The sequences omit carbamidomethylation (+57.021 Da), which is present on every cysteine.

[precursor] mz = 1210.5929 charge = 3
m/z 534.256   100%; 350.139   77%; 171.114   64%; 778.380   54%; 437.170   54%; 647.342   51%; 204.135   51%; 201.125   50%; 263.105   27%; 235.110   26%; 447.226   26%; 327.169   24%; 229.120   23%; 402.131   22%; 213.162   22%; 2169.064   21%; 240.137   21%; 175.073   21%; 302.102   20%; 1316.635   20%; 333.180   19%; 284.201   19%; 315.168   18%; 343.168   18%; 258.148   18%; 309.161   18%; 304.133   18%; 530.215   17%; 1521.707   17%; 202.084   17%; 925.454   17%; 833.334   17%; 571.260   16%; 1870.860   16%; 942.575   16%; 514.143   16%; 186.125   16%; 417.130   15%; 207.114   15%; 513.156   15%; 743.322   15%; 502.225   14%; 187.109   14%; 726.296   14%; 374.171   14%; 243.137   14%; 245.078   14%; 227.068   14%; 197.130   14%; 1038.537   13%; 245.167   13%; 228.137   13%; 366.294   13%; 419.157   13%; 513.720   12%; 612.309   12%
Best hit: none found
Measured neutral mass: 3628.757 Da

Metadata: Species: Borreliella burgdorferi. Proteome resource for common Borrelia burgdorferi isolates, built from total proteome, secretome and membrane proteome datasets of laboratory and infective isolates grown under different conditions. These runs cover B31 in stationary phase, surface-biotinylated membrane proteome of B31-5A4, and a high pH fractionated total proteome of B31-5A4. The sample: strain: B31; time: stationary phase; method: Q Exactive.